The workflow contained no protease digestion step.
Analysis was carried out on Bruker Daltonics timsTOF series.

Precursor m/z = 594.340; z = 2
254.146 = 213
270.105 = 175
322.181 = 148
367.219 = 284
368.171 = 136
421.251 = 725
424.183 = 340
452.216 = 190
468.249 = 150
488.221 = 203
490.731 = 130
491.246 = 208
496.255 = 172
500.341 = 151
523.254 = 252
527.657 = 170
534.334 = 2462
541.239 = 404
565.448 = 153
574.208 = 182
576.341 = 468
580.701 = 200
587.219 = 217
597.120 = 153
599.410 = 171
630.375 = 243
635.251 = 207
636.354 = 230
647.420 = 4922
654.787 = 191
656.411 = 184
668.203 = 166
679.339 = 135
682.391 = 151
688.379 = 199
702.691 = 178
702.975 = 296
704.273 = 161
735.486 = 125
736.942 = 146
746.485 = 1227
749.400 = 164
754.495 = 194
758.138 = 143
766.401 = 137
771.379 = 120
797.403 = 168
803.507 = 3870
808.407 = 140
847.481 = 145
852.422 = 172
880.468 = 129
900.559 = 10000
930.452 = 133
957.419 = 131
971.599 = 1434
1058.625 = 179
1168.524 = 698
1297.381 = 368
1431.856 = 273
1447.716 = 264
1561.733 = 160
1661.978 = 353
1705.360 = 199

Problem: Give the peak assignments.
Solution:
254.146: int(PGV)
270.105: b3-H2O+
322.181: y2+
421.251: y3+
424.183: b5-H2O+
534.334: y4+
647.420: y5+
746.485: y6+
803.507: y7+
900.559: y8+
971.599: y9+
1058.625: y10+

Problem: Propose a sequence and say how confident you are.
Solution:
1. ESAPGVLIVRF: confident

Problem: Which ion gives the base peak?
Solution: m/z 900.559 is labelled y8+, which refers to the last 8 residues (PGVLIVRF), charge 1+.

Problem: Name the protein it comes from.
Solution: Zinc finger protein 892 (ZNF892, A0A087WUV0), residues 121 to 131.